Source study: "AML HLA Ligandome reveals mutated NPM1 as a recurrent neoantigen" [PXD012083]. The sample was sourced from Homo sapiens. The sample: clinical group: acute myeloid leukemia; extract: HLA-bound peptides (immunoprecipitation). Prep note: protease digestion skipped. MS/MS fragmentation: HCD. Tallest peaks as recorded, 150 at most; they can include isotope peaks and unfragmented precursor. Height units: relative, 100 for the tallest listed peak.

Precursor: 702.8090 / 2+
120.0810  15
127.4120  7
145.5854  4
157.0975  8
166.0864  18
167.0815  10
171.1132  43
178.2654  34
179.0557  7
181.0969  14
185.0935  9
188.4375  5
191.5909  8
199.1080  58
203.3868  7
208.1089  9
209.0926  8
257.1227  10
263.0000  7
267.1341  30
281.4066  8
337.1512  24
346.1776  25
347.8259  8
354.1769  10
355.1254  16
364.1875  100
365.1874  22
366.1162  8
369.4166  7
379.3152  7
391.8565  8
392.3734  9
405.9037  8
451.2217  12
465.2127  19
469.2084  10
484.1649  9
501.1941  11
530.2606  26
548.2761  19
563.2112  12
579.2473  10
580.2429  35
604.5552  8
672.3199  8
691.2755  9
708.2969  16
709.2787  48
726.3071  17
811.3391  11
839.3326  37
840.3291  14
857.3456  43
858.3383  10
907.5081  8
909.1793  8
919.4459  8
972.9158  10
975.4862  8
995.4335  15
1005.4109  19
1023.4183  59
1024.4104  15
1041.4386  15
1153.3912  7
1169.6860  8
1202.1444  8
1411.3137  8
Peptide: QPQQDEMPSPTF (0.99)
Modifications: none
Formula: C60H89N15O22S
Calculated monoisotopic mass: 1403.6027 Da
Mass error: +0.5 ppm
Share of listed intensity explained: 70%
Cleavages seen: 7 of 11
Protein: Apolipoprotein C-II (APOC2, P02655)
Location: 25-36
Taxon: Homo sapiens
Ions assigned: imm F at 120.08; internal-PS-CO at 157.10; y1 at 166.09; internal-PS-H2O at 167.08; internal-PT-CO at 171.11; internal-PT-H2O at 181.10; internal-PS at 185.09; internal-PT at 199.11; b2-H2O at 208.11; b2-NH3 at 209.09; internal-QQ at 257.12; y2 at 267.13; b3-NH3 at 337.15; y3-H2O at 346.18; b3 at 354.18; y3 at 364.19; y3 isotope at 365.19; y4 at 451.22; b4-NH3 at 465.21; internal-PQQD at 469.21; internal-QQDE at 501.19; y5-H2O at 530.26; y5 at 548.28; b5-H2O at 579.25; b5-NH3 at 580.24; b6-H2O at 708.30; b6-NH3 at 709.28; b6 at 726.31; b7-H2O at 839.33; b7-H2O isotope at 840.33; b7 at 857.35; b9-H2O at 1023.42; b9 at 1041.44